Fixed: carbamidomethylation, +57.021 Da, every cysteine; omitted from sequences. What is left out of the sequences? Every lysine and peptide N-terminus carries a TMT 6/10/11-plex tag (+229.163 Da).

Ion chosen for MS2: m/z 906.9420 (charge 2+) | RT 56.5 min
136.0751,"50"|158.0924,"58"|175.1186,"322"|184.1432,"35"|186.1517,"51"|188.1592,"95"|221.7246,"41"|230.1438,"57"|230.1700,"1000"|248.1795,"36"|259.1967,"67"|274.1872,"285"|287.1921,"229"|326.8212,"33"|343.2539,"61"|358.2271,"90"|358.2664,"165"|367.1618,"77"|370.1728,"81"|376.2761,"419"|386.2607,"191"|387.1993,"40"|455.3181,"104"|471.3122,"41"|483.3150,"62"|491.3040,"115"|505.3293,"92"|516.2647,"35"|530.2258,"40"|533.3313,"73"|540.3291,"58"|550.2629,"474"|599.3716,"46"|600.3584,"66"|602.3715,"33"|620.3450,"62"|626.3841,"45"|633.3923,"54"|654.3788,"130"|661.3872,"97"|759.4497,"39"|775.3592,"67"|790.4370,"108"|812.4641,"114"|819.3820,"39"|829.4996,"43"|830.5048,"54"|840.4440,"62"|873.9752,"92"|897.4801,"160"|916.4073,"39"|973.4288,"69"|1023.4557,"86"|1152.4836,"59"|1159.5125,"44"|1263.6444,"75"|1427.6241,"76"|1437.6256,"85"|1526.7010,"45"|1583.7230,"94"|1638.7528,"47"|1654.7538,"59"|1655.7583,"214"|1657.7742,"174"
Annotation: y1+ 175.1186 | y3+ 387.1993 | y4+ 550.2629 | y8+ 916.4073 | y9+ 973.4288 | y10+ 1159.5125 | y14+ 1526.7010 | b1+ 287.1921 | b3+ 483.3150 | b4+ 540.3291 | b5+ 654.3788 | b6+ 840.4440 | b7+ 897.4801 | b11+ 1263.6444 | b14+ 1638.7528 | y1-NH3+ 158.0924 | y3-NH3+ 370.1728 | a1+ 259.1967 | a3+ 455.3181 | a5+ 626.3841 | a6+ 812.4641 | int PPGD 367.1618 | int PPGDY 530.2258 | immonium Y 136.0751 | intact tag 230.1700
Top candidate: GPVGNWGPPGDYPDR
Confidence in the match: 0.95
Close rivals: GVPGNWGPPGDYPDR, 0.05
The peaks leave doubt about the order of one residue pair.
Modified residues: only the fixed ones
Chemical formula: C79[13C]4H118N21[15N]O24
Precursor error: -5.5 ppm
Cleavages seen: 9 of 14
Source protein: Protein PRRC2A (Prrc2a, Q7TSC1)
Species: Mus musculus
Precursor neutral mass: 1811.869 Da

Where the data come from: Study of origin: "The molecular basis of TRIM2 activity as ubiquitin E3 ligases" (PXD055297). Organisms in this study: Homo sapiens and Mus musculus. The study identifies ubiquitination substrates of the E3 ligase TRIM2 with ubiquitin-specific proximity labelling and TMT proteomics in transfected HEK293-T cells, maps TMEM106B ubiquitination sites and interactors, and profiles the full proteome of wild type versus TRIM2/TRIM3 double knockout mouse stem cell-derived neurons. Experimental condition: method: TMT isobaric labelling, high pH reversed-phase fractionation, nanoLC-MS/MS DDA; fraction: fraction 10. The enzyme used for digestion was trypsin. The fragments were produced by HCD.